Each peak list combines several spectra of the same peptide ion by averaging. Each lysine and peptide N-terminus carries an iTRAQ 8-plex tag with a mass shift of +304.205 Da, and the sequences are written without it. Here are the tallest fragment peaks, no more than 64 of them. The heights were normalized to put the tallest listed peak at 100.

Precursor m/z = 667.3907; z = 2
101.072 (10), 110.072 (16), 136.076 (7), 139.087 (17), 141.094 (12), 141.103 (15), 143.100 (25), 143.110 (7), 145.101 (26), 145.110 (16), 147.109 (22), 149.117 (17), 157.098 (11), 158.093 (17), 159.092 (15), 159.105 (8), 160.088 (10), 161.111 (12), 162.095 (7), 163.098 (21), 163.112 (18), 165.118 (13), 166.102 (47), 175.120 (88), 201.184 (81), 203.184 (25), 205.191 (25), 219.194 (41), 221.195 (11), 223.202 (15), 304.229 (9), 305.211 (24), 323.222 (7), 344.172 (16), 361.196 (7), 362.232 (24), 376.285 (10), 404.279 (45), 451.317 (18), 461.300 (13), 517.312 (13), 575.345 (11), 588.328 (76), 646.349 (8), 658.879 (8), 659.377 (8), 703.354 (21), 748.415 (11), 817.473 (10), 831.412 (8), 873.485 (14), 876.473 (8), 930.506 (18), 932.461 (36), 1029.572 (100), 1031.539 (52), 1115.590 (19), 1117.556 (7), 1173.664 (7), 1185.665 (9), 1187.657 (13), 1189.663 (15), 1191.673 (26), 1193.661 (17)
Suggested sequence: GVNLEQTIR (near certain, 99%)
Formula: C50[13C]7H100N17[15N]O18
Monoisotopic mass: 1332.7668 Da
Share of listed intensity explained: 26%
Source protein: Formate acetyltransferase 1 (pflB, P09373)
Position in protein: 211-219
Fragment assignments: 101.072 is Q immonium, 158.093 is y1-NH3, 175.120 is y1, 305.211 is tag ion, 362.232 is b1, 461.300 is b2, 517.312 is y4, 575.345 is b3, 646.349 is y5, 658.879 is parent-NH3^2+, 659.377 is parent-NH3^2+ isotope, 817.473 is b5, 873.485 is y7, 1029.572 is b7-NH3

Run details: Taxonomy: Escherichia coli. Fragmented using HCD.